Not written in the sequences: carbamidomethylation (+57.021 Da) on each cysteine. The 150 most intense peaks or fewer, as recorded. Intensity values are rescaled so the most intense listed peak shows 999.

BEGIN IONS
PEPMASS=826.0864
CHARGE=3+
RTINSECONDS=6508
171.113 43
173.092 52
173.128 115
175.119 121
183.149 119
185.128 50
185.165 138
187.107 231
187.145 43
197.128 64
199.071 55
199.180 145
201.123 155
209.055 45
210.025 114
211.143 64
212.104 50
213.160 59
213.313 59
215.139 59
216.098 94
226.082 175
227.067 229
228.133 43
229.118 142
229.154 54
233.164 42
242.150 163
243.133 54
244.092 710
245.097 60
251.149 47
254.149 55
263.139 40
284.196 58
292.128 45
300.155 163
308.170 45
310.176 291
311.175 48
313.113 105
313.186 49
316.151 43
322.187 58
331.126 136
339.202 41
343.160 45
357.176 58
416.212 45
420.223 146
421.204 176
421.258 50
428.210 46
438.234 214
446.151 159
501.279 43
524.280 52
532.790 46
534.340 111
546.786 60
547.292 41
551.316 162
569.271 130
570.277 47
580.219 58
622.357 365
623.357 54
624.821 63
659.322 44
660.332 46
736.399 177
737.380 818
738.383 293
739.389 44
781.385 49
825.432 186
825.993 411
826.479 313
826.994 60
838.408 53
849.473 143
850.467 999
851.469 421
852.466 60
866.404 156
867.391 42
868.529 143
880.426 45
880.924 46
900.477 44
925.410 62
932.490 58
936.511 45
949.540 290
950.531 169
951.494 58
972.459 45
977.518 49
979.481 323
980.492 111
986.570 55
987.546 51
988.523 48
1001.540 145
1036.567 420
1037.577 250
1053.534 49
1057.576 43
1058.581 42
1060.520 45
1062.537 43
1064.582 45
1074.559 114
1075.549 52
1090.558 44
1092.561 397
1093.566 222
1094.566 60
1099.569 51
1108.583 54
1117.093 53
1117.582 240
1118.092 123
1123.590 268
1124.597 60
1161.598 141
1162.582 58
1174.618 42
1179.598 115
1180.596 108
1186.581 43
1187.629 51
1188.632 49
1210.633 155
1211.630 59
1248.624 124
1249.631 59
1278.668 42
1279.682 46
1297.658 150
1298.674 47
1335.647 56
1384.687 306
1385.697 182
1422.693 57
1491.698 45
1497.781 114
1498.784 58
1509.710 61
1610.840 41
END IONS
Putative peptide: N(deam)QSDIVAHLLSSSSSVIDALQYK
Match probability: 70%
Could also be: NQ(deam)SDIVAHLLSSSSSVIDALQYK, 25%
Measured neutral mass: 2475.237 Da
Fragment ions (top candidate):
m/z 171.113: int(VA)
m/z 173.128: int(LS-CO)
m/z 185.128: int(AL)
m/z 185.165: int(IV-CO)
m/z 187.107: int(SV)
m/z 201.123: int(LS)
m/z 213.160: int(IV)
m/z 216.098: a2
m/z 226.082: b2-H2O
m/z 227.067: b2-NH3
m/z 229.118: int(DI)
m/z 242.150: int(LQ)
m/z 244.092: b2
m/z 245.097: b2 iso1
m/z 251.149: int(HL)
m/z 284.196: int(IVA)
m/z 292.128: int(QY)
m/z 300.155: int(IDA)
m/z 308.170: int(VAH)
m/z 310.176: y2
m/z 313.113: b3-H2O
m/z 313.186: int(ALQ)
m/z 316.151: int(SDI)
m/z 322.187: int(AHL)
m/z 331.126: b3
m/z 420.223: y3-H2O
m/z 421.204: y3-NH3
m/z 421.258: int(IVAH)
m/z 428.210: int(DALQ)
m/z 438.234: y3
m/z 446.151: b4
m/z 546.786: b10 2+
m/z 547.292: b10 2+ iso1
m/z 551.316: y4
m/z 622.357: y5
m/z 623.357: y5 iso1
m/z 624.821: b12-H2O 2+
m/z 737.380: y6
m/z 738.383: y6 iso1
m/z 739.389: y6 iso2
m/z 838.408: a8
m/z 850.467: y7
m/z 851.469: y7 iso1
m/z 852.466: y7 iso2
m/z 866.404: b8
m/z 949.540: y8
m/z 951.494: a9
m/z 979.481: b9
m/z 980.492: b9 iso1
m/z 1036.567: y9
m/z 1037.577: y9 iso1
m/z 1064.582: y20-H2O 2+
m/z 1074.559: b10-H2O
m/z 1075.549: b10-NH3
m/z 1092.561: b10
m/z 1093.566: b10 iso1
m/z 1094.566: b10 iso2
m/z 1108.583: y21-NH3 2+
m/z 1117.093: y21 2+
m/z 1123.590: y10
m/z 1124.597: y10 iso1
m/z 1161.598: b11-H2O
m/z 1162.582: b11-NH3
m/z 1179.598: b11
m/z 1180.596: b11 iso1
m/z 1210.633: y11
m/z 1211.630: y11 iso1
m/z 1248.624: b12-H2O
m/z 1249.631: b12-H2O iso1
m/z 1297.658: y12
m/z 1335.647: b13-H2O
m/z 1384.687: y13
m/z 1385.697: y13 iso1
m/z 1422.693: b14-H2O
m/z 1497.781: y14
m/z 1498.784: y14 iso1
m/z 1509.710: b15-H2O
m/z 1610.840: y15

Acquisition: The material is from Homo sapiens. Experimental condition: material: lung tissue; clinical group: adjacent non-malignant lung tissue; method: nanoLC-MS/MS, Q Exactive Plus, data-dependent, label-free. For these spectra the fragmentation method was HCD.